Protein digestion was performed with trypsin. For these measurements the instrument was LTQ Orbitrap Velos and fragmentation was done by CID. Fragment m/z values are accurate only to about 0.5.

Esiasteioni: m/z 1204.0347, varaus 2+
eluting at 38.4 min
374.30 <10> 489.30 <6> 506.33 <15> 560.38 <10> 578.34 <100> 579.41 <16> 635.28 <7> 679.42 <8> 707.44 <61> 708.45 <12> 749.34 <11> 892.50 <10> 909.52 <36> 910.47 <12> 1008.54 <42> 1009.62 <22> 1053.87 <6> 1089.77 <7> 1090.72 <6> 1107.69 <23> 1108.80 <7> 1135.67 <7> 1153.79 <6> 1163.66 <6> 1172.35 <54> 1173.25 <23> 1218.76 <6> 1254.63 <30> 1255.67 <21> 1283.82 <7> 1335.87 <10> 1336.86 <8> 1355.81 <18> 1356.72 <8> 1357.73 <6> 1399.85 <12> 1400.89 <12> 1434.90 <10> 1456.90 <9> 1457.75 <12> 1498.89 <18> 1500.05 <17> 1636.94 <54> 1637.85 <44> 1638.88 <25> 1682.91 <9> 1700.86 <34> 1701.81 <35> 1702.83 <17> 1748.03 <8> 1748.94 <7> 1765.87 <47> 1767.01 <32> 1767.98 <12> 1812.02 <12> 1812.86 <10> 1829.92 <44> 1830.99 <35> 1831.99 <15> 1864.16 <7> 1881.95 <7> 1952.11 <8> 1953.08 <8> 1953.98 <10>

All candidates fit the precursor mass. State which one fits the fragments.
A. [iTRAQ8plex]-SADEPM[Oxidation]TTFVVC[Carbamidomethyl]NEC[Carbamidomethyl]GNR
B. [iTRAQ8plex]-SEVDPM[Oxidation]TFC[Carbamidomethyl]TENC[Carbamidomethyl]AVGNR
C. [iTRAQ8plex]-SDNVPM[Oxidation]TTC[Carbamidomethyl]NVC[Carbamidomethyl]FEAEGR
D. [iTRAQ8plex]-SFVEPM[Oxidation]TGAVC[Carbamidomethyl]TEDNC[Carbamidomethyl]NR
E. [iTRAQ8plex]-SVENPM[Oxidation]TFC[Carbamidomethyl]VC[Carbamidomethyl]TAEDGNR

Option A, [iTRAQ8plex]-SADEPM[Oxidation]TTFVVC[Carbamidomethyl]NEC[Carbamidomethyl]GNR.

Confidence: 99%
Interpreted peaks: 578.34: b3; 707.44: b4; 1829.92: y15; 1008.54: y8; 909.52: y7; 1701.81: y14 isotope; 1830.99: y15 isotope; 1700.86: y14; 1254.63: y10; 1107.69: y9; 1009.62: y8 isotope; 1255.67: y10 isotope; 1498.89: b11; 1355.81: y11; 1500.05: b11 isotope; 579.41: b3 isotope; 506.33: y4; 1399.85: b10; 1400.89: b10 isotope; 708.45: b4 isotope; 910.47: y7 isotope; 749.34: y6; 892.50: y7-NH3; 560.38: b3-H2O; 1456.90: y12; 1682.91: y14-H2O; 679.42: a4; 1356.72: y11 isotope; 1108.80: y9 isotope; 1135.67: b8-H2O; 635.28: y5; 1089.77: y9-H2O; 489.30: y4-NH3; 1153.79: b8